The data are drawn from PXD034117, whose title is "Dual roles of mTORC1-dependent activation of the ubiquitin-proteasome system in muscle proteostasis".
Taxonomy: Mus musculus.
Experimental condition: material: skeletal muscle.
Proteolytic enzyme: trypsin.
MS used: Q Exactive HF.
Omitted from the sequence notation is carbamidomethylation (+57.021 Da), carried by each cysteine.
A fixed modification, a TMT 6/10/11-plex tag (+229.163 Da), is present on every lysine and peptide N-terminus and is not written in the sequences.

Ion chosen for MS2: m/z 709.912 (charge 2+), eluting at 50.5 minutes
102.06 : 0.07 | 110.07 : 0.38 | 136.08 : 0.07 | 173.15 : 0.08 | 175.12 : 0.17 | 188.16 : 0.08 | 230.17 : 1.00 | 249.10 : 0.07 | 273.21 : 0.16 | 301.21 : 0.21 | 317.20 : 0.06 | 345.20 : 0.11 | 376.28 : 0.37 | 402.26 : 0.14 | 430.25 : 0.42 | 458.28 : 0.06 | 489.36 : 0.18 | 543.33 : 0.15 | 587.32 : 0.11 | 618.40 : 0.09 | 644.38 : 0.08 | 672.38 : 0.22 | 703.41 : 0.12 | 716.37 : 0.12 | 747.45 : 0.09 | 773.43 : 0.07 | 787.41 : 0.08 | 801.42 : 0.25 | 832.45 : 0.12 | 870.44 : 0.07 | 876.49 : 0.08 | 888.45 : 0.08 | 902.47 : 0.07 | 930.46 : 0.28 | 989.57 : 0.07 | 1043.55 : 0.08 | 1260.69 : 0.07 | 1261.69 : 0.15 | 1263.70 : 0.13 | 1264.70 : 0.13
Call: AELEEELK, probability 0.99
Modified residues: only the fixed ones; Molecular formula: C57[13C]8H109N11[15N]2O21; Share of listed intensity explained: 64%; Backbone bonds with an ion: 7 of 7; Neutral mass: 1417.809 Da; Cleavage: one end was not made by the enzyme; Order taken from the database: none
Fragment annotation:
102.06,immonium E
230.17,tag ion
273.21,a1
301.21,b1
376.28,y1
402.26,a2
430.25,b2
489.36,y2
543.33,b3
618.40,y3
644.38,a4
672.38,b4
747.45,y4
773.43,a5
801.42,b5
876.49,y5
902.47,a6
930.46,b6
989.57,y6
1043.55,b7